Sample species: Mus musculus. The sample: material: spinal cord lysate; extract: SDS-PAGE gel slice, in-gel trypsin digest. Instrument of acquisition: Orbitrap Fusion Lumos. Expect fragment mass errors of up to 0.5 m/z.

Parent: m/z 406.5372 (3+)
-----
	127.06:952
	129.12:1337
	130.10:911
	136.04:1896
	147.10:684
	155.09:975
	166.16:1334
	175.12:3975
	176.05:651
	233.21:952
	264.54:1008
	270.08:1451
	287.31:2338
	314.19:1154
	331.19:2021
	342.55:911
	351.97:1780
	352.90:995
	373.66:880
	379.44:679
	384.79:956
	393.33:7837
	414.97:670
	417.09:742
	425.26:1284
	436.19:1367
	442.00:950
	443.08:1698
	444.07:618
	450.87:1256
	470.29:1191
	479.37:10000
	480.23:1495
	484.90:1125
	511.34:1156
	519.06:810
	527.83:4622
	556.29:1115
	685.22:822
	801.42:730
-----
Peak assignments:
* 175.12 = y1
* 331.19 = y2
* 166.16 = y2^2
* 287.31 = y4^2
* 351.97 = y5^2
* 425.26 = y6^2
* 511.34 = y8^2
* 373.66 = y9^3
* 556.29 = y4-NH3
* 314.19 = y2-NH3 or b6-H2O^2
Candidate: VPGDM(+15.99)EIERR
Estimated confidence: 99%
Modified residues: oxidation on M5
Formula: C49H84N16O18S
Precursor mass error: +2.3 ppm
Cleavages seen: 7 of 9
Taxon: Mus musculus
Neutral mass: 1216.590 Da